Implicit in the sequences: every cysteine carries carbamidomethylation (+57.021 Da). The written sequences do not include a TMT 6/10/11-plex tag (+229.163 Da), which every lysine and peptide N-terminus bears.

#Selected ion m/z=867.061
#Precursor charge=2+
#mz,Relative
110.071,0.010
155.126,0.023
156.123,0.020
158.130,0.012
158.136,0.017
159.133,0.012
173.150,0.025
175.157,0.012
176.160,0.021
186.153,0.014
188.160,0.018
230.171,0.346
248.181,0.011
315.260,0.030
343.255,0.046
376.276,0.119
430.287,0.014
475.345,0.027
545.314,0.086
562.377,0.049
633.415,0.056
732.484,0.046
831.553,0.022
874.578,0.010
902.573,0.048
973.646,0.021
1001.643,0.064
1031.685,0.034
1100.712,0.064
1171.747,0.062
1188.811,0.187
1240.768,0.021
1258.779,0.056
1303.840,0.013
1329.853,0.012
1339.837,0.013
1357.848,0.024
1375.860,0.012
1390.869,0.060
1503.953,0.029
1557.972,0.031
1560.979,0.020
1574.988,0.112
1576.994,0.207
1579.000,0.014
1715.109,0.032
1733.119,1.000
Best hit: LSDKVVASVK (confidence 0.99)
PTMs: only the fixed ones
Chemical formula: C70[13C]12H144N15[15N]3O21
Theoretical neutral mass: 1732.1067 Da
Explained intensity: 78%
Cleavages seen: 9 of 9
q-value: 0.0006
Annotated peaks: tag ion (230.171) | a1 (315.260) | b1 (343.255) | y1 (376.276) | b2 (430.287) | y2 (475.345) | b3 (545.314) | y3 (562.377) | y4 (633.415) | y5 (732.484) | y6 (831.553) | a4 (874.578) | b4 (902.573) | a5 (973.646) | b5 (1001.643) | b6 (1100.712) | b7 (1171.747) | y7 (1188.811) | b8-H2O (1240.768) | b8 (1258.779) | y8 (1303.840) | a9 (1329.853) | b9-H2O (1339.837) | b9 (1357.848) | y9 (1390.869) | p (1733.119)

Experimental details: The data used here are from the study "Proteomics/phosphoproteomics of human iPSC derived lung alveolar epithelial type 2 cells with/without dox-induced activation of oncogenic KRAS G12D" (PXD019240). Sample source (organism): Homo sapiens. Sample details: strain: iPSC line with NKX2-1 GFP and SFTPC tdTomato reporters; material: iPSC-derived alveolar epithelial type 2 cells; genotype: doxycycline-inducible KRAS G12D in AAVS1; extract: whole proteome; tmt mix: doxycycline vs vehicle. Protease: trypsin. The mass spectrometer used for acquisition was Q Exactive HF-X. Where isotope peaks gave a fragment's charge, it was converted to its singly charged m/z.